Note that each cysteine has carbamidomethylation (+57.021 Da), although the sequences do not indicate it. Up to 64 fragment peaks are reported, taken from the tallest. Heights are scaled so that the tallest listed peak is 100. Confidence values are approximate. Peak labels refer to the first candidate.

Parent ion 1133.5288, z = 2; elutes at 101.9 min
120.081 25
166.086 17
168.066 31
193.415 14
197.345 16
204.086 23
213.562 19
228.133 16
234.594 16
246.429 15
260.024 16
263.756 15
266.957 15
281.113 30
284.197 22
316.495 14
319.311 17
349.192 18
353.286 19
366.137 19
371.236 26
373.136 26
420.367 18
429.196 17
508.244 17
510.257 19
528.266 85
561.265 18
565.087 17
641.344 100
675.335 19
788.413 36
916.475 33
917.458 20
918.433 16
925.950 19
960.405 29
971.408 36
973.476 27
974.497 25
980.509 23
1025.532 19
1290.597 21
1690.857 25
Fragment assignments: 166.086: y1 +F, 281.113: y2 +D, 508.244: y4 +QV, 284.197: b3 +AVI, 528.266: b5 +DE, 641.344: b6 +I, 788.413: b7 +F, 916.475: b8 +Q, 510.257: b5-H2O, 373.136: internal QDE, 120.081: Imm-F
Candidates:
  AVIDEIFQGLDANQDEQVDF [90%]
Modified residues: none; Chemical formula: C99H148N24O37; Matched intensity: 38%; Backbone bonds with an ion: 8 of 19; Species: Homo sapiens; Peptide ends: one end was not made by the enzyme; Residues whose order the peaks leave open: A1-I3, D4-E5, G9-E16, Q17-V18

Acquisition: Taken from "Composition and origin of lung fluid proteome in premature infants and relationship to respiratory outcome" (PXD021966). Material from Homo sapiens was analysed. Sample details: material: tracheal aspirate; clinical group: intubated premature infant with lung injury. Digestion was done with trypsin. The fragmentation method was HCD, and the measurements were made on Q Exactive.